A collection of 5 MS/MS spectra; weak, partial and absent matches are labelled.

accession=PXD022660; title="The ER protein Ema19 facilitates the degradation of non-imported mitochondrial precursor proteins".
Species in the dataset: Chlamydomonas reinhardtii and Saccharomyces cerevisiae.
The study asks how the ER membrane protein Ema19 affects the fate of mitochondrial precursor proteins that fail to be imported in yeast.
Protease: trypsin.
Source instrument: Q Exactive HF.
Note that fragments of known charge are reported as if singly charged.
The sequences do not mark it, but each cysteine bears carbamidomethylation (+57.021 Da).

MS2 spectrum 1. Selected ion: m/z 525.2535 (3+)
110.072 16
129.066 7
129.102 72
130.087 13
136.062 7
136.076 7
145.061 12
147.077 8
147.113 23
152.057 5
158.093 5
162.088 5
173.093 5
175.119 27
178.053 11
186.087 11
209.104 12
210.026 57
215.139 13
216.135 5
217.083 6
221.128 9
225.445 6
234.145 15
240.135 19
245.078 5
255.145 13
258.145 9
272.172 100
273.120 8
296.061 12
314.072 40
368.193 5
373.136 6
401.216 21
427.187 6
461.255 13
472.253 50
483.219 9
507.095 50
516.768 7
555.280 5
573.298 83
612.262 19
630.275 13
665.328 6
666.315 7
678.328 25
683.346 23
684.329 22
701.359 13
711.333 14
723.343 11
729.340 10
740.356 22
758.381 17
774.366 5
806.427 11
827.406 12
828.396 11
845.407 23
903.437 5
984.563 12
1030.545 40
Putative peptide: EKQDEVSGQTAEPR - 99%
Modified residues: none
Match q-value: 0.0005
Fragment ions: 145.061 is internal SG, 158.093 is y1-NH3, 173.093 is internal TA, 175.119 is y1, 186.087 is internal GQ, 217.083 is internal DE-CO, 240.135 is b2-H2O, 245.078 is internal DE, 255.145 is y2-NH3, 258.145 is b2, 272.172 is y2, 273.120 is internal SGQ, 368.193 is b3-H2O, 373.136 is internal QDE, 401.216 is y3, 472.253 is y4, 483.219 is b4-H2O, 573.298 is y5, 612.262 is b5-H2O, 630.275 is b5, 683.346 is y6-H2O, 684.329 is y6-NH3, 701.359 is y6, 711.333 is b6-H2O, 729.340 is b6, 758.381 is y7, 827.406 is y8-H2O, 845.407 is y8

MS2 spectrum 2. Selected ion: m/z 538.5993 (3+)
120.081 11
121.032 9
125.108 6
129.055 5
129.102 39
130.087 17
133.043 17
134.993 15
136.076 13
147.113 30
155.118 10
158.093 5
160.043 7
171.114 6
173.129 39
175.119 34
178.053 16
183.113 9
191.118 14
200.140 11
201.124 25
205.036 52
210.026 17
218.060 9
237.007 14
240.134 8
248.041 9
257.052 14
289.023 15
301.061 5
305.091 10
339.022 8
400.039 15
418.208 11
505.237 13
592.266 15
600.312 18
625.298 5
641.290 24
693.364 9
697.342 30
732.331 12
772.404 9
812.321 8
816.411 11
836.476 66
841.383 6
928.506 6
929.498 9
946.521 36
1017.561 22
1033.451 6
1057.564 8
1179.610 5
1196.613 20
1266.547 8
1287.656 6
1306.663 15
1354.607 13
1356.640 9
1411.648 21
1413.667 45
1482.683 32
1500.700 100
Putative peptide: no confident match

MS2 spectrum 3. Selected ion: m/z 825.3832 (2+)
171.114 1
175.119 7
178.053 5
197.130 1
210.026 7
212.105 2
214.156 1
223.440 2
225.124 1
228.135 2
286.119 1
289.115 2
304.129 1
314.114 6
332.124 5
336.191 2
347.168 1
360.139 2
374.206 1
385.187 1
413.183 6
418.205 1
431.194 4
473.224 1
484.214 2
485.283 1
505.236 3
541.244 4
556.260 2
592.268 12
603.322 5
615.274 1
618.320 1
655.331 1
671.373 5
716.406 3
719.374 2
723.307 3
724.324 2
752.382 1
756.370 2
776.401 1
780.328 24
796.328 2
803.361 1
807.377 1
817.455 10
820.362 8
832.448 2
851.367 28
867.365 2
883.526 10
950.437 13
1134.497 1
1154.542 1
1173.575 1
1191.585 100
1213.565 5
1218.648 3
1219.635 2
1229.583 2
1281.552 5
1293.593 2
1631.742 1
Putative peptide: QIDPNYVPGQM(+15.99)ESR - 40%
Fragment ions: 175.119 is y1, 214.156 is a2, 225.124 is b2-NH3, 723.307 is y6, 820.362 is y7, 1229.583 is y11-CH4SO, 1293.593 is y11

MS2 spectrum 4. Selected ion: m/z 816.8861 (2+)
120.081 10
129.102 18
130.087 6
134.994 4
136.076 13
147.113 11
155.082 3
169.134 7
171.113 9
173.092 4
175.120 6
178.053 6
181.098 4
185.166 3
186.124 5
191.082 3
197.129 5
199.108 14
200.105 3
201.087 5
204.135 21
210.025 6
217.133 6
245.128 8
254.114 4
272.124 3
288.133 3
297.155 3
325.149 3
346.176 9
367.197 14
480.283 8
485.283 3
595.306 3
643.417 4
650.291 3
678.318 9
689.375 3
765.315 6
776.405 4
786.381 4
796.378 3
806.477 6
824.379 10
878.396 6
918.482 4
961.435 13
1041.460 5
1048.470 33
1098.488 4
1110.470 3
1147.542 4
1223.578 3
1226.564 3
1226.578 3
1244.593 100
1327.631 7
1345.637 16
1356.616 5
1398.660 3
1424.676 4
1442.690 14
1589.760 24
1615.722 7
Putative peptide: (+43.01)-FPTPVSHNDDLYGK - 90%
Modified residues: carbamylation on the N-terminus
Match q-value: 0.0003
Fragment ions: 120.081 is immonium F, 129.102 is y1-H2O, 130.087 is y1-NH3, 136.076 is immonium Y, 147.113 is y1, 169.134 is internal PV-CO, 171.113 is internal PT-CO, 181.098 is internal PT-H2O, 186.124 is y2-H2O, 191.082 is b1, 197.129 is internal PV, 199.108 is internal PT, 204.135 is y2, 288.133 is b2, 367.197 is y3, 480.283 is y4, 595.306 is y5, 650.291 is internal PVSHND, 824.379 is y7, 961.435 is y8, 1048.470 is y9, 1147.542 is y10, 1226.578 is y11-H2O, 1244.593 is y11, 1327.631 is y12-H2O, 1345.637 is y12, 1424.676 is y13-H2O, 1442.690 is y13

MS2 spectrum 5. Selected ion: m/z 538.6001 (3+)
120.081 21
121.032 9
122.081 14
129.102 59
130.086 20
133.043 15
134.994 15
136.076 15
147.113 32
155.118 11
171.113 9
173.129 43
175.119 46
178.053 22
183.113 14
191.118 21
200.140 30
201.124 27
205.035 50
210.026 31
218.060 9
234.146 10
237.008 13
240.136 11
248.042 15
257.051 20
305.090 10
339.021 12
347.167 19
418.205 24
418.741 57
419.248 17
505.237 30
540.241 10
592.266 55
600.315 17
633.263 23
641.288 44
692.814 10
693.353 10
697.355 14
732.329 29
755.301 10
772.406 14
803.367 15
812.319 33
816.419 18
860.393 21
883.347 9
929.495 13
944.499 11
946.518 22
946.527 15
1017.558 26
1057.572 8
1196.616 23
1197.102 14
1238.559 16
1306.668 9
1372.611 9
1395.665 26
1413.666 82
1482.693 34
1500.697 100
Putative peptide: unidentified